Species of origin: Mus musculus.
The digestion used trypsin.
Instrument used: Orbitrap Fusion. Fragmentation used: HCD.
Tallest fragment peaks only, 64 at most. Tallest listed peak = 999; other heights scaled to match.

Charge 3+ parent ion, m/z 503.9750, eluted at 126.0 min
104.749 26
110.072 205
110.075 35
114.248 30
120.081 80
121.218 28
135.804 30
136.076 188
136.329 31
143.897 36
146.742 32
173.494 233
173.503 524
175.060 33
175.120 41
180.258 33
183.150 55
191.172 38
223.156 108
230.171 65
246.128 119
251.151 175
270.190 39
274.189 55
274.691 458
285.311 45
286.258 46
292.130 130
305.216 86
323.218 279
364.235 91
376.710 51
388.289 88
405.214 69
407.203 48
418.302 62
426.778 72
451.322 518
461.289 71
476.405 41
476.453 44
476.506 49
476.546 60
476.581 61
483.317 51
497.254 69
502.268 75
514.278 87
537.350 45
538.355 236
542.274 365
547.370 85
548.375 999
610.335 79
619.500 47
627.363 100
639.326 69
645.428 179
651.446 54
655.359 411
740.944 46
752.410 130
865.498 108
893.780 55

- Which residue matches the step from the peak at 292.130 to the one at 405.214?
  Observed difference: 113.084. Matching residue: leucine or isoleucine (L/I). Residue mass: 113.084.

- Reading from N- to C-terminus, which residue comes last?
  Residue: lysine (K).

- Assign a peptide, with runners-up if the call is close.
  YQIHIPLPPK[TMTpro]
Reliability: high, 99%
Next best: none found

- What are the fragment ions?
  110.07	immonium H
136.08	immonium Y
223.16	int. IH-CO
251.15	int. IH
274.69	y2++
292.13	b2
305.22	cleaved tag
323.22	y3++
364.24	int. IHI
376.71	b6++
405.21	b3
451.32	y1
461.29	int. IHIP
514.28	a4
542.27	b4
548.38	y2
627.36	a5
645.43	y3
655.36	b5
752.41	b6
865.50	b7

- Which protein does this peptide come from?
  26S proteasome regulatory subunit 7 (Psmc2, P46471), residues 147 to 156.

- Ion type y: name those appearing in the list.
  y1, y2 and y3.

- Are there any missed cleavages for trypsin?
  Missed sites: 0.